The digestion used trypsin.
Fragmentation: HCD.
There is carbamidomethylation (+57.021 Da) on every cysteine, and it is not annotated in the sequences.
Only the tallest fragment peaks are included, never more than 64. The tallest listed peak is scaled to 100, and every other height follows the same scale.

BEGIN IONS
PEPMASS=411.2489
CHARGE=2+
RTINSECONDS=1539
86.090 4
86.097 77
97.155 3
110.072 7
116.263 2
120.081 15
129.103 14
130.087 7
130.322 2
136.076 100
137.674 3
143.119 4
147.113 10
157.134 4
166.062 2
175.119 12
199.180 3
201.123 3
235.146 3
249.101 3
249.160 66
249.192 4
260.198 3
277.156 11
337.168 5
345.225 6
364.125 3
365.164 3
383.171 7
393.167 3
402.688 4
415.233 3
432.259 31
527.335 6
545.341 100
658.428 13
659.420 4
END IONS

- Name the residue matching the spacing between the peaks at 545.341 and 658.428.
  The residue mass of leucine or isoleucine (L/I) is 113.084, which matches the gap of 113.087.

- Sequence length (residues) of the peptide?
  Residues: 7.

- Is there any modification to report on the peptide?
  No modifications to list.

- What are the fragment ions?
  545.34 [y5], 136.08 [Imm-Y], 86.10 [Imm-L/I], 249.16 [a2], 432.26 [y4], 658.43 [y6], 175.12 [y1], 277.16 [b2], 345.23 [y3], 527.34 [y5-H2O], 415.23 [y4-NH3], 201.12 [IS internal]

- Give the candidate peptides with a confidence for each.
  YIISGIR
Confidence: very strong, 98%

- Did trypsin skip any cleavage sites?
  The peptide contains none.